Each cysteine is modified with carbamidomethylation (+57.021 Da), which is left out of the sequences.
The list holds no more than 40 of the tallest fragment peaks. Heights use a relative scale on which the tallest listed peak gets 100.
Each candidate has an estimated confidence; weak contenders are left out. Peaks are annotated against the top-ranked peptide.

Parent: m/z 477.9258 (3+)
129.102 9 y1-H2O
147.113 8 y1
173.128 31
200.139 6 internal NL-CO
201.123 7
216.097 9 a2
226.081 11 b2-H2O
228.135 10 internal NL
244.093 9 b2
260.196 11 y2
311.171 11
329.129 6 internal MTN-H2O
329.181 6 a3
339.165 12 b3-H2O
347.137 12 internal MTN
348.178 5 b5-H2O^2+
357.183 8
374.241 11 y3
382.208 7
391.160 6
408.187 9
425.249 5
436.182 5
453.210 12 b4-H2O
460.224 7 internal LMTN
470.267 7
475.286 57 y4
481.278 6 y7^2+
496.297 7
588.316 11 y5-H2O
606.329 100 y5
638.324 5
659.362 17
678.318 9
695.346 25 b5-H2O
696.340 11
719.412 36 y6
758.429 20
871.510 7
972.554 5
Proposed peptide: ENLNK[GG]LMTNLK [very high]
Mods: a diglycine remnant of ubiquitin on K5
Calculated mass: 1430.7551 Da
Precursor mass error: +0.3 ppm
Share of listed intensity explained: 68%
Precursor neutral mass: 1430.756 Da
Residues whose order the peaks leave open: E1-N2, L3-N4

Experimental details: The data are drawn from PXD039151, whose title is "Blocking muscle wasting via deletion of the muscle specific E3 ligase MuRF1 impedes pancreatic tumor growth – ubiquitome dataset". Sample origin: Mus musculus. The digest was prepared with trypsin. The fragmentation method was HCD, and the measurements were made on Orbitrap Fusion Lumos.